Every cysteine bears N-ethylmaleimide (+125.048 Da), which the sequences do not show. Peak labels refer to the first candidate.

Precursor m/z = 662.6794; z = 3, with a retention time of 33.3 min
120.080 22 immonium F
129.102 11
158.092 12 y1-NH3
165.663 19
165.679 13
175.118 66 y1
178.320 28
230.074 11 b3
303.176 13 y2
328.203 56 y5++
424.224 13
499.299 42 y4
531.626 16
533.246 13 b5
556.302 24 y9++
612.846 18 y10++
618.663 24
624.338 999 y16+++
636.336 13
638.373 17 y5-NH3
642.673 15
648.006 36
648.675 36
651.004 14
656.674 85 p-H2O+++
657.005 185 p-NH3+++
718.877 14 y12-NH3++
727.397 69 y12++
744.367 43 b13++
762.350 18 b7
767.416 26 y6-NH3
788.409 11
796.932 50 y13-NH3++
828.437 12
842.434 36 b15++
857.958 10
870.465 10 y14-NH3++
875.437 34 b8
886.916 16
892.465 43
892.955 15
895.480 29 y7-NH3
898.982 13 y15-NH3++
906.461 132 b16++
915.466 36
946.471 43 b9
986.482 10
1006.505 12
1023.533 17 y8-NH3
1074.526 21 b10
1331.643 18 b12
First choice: DGGFRQTLAQQERPVQR, probability 99%
Formula: C83H136N30O27 | Explained intensity: 84% | Bonds covered: 11 of 16 | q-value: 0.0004 | Stretches of unproven order: F4-R5, Q6-T7, Q11-E12, P14-V15

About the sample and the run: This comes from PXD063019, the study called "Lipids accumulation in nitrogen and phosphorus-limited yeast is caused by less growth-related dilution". Organisms in this study: Yarrowia lipolytica and Rhodotorula toruloides. Sample conditions: strain: IFO0880; material: cells; method: label-free data-dependent acquisition, Orbitrap Fusion Lumos. Cleaved with trypsin. Frag. method: HCD.